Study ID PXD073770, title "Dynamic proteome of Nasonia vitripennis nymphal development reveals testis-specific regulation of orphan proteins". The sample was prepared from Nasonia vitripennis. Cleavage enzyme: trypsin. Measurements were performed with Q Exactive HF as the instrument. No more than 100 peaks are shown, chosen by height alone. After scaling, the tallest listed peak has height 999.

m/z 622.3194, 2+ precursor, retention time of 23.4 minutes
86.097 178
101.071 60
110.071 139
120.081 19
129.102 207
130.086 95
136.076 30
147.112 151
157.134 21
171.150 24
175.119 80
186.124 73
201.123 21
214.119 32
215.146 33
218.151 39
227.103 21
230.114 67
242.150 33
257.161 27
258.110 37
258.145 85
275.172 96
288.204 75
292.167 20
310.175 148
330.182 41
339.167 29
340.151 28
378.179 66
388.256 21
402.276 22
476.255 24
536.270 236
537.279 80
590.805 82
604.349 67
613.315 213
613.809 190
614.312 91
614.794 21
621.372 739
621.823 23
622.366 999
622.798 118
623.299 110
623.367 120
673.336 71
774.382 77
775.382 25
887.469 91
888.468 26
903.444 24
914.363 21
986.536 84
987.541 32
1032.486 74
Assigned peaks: 147.112: y1 +K, 310.175: y2 +Y, 536.270: y4 +PE, 673.336: y5 +H, 774.382: y6 +T, 887.469: y7 +L, 986.536: y8 +V, 258.110: b2 +QE, 129.102: y1-18, 130.086: y1-17, 292.167: y2-18, 339.167: b3-18, 340.151: b3-17, 101.071: a1, 230.114: a2, 613.315: precursor-18^2, 613.809: precursor-17^2, 227.103: PE internal, 86.097: imm L/I, 110.071: imm H, 136.076: imm Y, 614.312: precursor-17^2 iso1, 775.382: y6 iso1, 888.468: y7 iso1, 987.541: y8 iso1
Best hit: QEVLTHPEYK (confidence 0.99)
PTMs: none
Chemical formula: C56H86N14O18
Theoretical neutral mass: 1242.6245 Da
Intensity explained: 41%
Cleavages seen: 7 of 9
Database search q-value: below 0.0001
Protein match: Glutamate--cysteine ligase (100121797, A0A7M7G6R7)
Protein positions: 570-579
Species: Nasonia vitripennis
Observed mass: 1242.624 Da
Stretches of unproven order: Q1-E2, P7-E8